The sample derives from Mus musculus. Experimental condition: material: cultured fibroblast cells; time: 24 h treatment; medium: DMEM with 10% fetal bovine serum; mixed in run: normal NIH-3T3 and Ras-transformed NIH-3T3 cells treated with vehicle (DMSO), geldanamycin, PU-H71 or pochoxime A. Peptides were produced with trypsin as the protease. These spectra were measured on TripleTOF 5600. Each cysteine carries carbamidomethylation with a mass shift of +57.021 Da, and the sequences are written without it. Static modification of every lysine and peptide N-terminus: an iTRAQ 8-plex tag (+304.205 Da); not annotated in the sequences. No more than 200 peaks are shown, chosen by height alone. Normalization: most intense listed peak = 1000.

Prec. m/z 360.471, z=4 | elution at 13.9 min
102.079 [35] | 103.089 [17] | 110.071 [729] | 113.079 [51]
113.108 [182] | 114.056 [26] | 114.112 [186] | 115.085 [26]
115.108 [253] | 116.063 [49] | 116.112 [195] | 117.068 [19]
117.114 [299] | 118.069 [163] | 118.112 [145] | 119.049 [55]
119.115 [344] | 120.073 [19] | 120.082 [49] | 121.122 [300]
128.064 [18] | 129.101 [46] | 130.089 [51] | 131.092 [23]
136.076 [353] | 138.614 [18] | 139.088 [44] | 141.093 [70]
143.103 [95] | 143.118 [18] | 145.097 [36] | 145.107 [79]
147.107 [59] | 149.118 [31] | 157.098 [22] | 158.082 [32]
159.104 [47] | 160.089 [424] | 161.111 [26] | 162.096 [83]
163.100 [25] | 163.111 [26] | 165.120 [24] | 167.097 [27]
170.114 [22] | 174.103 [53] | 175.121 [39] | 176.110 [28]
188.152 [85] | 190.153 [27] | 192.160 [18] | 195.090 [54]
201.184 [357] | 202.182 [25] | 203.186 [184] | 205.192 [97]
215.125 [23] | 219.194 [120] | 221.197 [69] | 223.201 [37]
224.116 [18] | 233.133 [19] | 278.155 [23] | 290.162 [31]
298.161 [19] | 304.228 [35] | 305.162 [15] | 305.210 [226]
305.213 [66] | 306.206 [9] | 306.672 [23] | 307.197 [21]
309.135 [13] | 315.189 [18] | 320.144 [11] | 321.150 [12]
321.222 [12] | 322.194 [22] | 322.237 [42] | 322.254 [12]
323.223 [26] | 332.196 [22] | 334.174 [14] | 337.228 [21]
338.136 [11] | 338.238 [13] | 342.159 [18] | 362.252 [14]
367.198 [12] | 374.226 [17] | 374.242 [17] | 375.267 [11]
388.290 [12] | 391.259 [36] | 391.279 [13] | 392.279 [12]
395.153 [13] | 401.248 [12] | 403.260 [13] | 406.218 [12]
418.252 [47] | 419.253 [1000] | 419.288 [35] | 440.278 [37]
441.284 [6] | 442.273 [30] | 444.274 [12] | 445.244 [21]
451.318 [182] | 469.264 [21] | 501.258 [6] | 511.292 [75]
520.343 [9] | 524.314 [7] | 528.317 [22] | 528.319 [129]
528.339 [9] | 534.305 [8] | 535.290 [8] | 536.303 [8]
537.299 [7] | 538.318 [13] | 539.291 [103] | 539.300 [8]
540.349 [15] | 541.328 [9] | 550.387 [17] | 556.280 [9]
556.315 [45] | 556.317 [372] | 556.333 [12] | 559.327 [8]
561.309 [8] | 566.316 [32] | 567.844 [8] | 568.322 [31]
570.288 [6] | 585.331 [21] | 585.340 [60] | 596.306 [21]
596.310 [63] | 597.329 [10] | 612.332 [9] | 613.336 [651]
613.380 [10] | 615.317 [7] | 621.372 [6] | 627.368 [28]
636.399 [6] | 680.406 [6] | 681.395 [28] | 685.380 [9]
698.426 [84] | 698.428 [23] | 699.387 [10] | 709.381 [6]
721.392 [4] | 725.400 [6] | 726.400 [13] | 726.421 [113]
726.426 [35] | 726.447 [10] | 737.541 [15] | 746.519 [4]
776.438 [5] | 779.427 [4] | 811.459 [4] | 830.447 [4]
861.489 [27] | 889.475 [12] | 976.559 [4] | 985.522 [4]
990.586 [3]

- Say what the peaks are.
  110.071 imm(H), 113.108 reporter ion, 114.112 reporter ion, 115.108 reporter ion, 116.112 reporter ion, 117.114 reporter ion, 118.112 reporter ion, 119.115 reporter ion, 121.122 reporter ion, 136.076 imm(Y), 195.090 HG internal, 305.213 cleaved tag, 334.174 GLY internal, 391.259 a1, 419.253 b1, 445.244 b5^2, 451.318 y1, 528.319 a2, 539.291 b2-NH3, 550.387 y2, 556.315 b2, 585.340 a3, 596.310 b3-NH3, 613.336 b3, 698.426 a4, 726.421 b4, 861.489 a5, 889.475 b5

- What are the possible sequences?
  * NHGLYVK	firm

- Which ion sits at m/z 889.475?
  The ion at m/z 889.475 is b5, corresponding to the first 5 residues (NHGLY), charge 1+.

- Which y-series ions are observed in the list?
  y1 and y2.

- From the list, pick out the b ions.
  b1, b2, b3, b4 and b5.

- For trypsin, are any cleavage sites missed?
  Zero missed sites.